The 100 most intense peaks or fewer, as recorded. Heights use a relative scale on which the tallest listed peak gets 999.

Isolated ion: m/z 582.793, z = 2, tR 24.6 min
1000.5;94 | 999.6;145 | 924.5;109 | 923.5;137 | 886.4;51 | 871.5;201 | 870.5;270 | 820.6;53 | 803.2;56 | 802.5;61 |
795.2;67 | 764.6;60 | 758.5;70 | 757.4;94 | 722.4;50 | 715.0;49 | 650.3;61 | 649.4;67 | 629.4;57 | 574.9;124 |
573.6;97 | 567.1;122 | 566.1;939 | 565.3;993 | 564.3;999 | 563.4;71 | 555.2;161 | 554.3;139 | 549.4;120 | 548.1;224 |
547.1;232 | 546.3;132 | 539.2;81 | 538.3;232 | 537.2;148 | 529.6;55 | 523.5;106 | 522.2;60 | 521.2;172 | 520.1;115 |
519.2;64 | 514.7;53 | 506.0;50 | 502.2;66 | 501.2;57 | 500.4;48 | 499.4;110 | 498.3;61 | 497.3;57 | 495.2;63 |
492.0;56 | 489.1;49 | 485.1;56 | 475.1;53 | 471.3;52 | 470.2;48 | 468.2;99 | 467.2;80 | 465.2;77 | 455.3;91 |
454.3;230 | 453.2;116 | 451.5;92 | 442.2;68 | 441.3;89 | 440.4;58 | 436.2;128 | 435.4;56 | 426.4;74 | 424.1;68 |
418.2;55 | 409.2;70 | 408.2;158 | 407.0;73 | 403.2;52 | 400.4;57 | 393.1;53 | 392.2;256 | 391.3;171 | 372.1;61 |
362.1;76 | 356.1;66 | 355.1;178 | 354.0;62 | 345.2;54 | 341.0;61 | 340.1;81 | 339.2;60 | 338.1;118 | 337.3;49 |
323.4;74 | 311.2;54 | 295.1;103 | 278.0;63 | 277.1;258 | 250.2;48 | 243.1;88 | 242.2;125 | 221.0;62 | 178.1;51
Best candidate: LQKEEEIEF, 85%
Modified residues: none
Elemental formula: C52H81N11O19
Theoretical neutral mass: 1163.5710 Da
Explained intensity: 15%
Neutral mass: 1163.571 Da
Residues whose order the peaks leave open: L1-Q2, K3-E4
Peak identities:
* 870.5 = b7
* 277.1 = y2-H2O
* 408.2 = y3
* 537.2 = y4
* 999.6 = b8
* 923.5 = y7
* 242.2 = b2
* 499.4 = b4
* 295.1 = y2
* 1000.5 = b8 isotope
* 757.4 = b6
* 519.2 = y4-H2O
* 471.3 = a4
* 500.4 = b4 isotope

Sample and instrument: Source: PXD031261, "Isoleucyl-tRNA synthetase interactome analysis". The material is from Homo sapiens. The study maps the interactome of isoleucyl-tRNA synthetase (IARS1/IleRS) to see how it associates with the multi-synthetase complex and other proteins. Flag-tagged wild-type IleRS, a C-terminal-deleted IleRS and the UNE-I domain alone were expressed in HEK293T cells and affinity-purified for mass spectrometry. The sample: strain: HEK293T; material: cells; extract: anti-Flag affinity purification eluate, in-gel tryptic digest. Cleaved with trypsin. Instrument: Orbitrap Fusion Lumos, CID. MS2 resolution: low (0.5 m/z tolerance).